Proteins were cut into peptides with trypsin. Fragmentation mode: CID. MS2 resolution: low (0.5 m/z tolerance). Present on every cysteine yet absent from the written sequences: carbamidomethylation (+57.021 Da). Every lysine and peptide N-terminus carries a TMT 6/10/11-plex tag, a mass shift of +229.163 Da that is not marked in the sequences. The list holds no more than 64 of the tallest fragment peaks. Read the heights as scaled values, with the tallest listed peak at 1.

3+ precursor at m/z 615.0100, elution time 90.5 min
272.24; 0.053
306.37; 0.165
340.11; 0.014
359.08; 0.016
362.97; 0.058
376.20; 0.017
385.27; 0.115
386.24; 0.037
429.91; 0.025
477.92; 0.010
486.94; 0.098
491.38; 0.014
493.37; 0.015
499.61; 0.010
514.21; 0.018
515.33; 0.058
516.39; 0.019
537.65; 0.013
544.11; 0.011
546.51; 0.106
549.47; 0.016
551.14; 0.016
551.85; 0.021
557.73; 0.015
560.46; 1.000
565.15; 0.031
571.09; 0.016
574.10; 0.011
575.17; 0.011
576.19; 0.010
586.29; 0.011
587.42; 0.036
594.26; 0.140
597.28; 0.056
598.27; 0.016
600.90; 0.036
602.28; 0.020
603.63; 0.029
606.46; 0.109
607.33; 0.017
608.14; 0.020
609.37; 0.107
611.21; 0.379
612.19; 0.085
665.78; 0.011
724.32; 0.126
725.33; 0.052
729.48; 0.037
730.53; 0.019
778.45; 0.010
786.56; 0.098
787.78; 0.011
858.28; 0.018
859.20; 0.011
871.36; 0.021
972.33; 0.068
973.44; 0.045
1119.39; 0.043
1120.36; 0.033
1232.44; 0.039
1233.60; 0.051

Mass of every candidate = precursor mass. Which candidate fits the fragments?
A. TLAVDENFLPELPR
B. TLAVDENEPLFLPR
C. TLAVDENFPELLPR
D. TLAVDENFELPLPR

Result: A, TLAVDENFLPELPR.

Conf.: near certain, 99%
Fragment annotation: 272.24 (y2); 306.37 (y5^2+); 385.27 (y3); 386.24 (y3 iso1); 486.94 (b7^2+); 515.33 (b3); 516.39 (b3 iso1); 560.46 (b8^2+); 594.26 (y5-17); 606.46 (y10-18^2+); 611.21 (y5); 612.19 (y5 iso1); 724.32 (y6); 725.33 (y6 iso1); 729.48 (b5); 730.53 (b5 iso1); 786.56 (b12^2+); 871.36 (y7); 972.33 (b7); 973.44 (b7 iso1); 1119.39 (b8); 1120.36 (b8 iso1); 1232.44 (b9)